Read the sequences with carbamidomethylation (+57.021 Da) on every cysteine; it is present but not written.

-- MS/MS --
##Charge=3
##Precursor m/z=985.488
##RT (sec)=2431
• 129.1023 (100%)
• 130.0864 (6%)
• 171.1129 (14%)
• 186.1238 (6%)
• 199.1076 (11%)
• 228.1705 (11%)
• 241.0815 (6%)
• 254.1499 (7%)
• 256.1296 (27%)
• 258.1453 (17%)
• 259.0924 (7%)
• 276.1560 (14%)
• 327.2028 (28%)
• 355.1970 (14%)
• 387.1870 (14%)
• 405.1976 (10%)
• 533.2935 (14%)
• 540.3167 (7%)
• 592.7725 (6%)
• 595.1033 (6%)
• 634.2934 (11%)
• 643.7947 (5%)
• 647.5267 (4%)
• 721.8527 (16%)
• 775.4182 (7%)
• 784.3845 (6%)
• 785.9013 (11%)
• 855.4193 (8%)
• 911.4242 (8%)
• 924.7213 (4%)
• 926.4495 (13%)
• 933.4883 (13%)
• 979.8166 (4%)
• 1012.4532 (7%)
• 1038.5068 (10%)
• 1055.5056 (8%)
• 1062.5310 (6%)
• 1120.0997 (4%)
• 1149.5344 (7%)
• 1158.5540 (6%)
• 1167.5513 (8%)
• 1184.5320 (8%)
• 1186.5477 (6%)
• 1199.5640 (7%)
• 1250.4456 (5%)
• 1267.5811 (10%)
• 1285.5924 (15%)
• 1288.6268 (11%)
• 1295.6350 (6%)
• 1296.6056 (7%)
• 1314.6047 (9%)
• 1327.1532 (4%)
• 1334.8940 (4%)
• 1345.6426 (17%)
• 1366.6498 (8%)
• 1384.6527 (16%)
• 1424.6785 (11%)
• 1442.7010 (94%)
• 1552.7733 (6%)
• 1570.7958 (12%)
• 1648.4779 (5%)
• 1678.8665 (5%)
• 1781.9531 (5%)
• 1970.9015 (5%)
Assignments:
276.1560  y2
405.1976  y3
533.2935  y4
775.4182  y6
933.4883  y8
1062.5310  y9
1288.6268  y11
1345.6426  y12
1442.7010  y13
721.8527  y13 2+
1570.7958  y14
785.9013  y14 2+
199.1076  b2
256.1296  b3
355.1970  b4
540.3167  b6
784.3845  b8
855.4193  b9
926.4495  b10
1055.5056  b11
1184.5320  b12
592.7725  b12 2+
1285.5924  b13
1384.6527  b14
129.1023  y1-H2O
130.0864  y1-NH3
258.1453  y2-H2O
387.1870  y3-H2O
1424.6785  y13-H2O
1552.7733  y14-H2O
1199.5640  y22-NH3 2+
1267.5811  b13-H2O
634.2934  b13-H2O 2+
1366.6498  b14-H2O
171.1129  a2
327.2028  a4
979.8166  prec-NH3 3+
186.1238  internal GK
228.1705  internal VK
241.0815  internal EE-H2O
254.1499  internal PGV
259.0924  internal EE
Top candidate: TPGVGKEDAAEETVKPGPEEGTLEKEEK [firm]
Modified residues: none
Chemical formula: C125H204N32O50
Matched intensity: 83%
Bonds covered: 20 of 27
Protein: Microtubule-associated protein 1A (MAP1A, P78559)
Protein's organism: Homo sapiens
Neutral mass: 2953.442 Da

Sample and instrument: Source organism: Homo sapiens. The sample: clinical group: histologically normal; time: adult; material: frontal cortex; extract: SDS-PAGE gel protein fractionation; method: gel fractionation, LTQ Orbitrap Elite; fraction: 02. Cleavage enzyme: trypsin. Acquired with HCD fragmentation.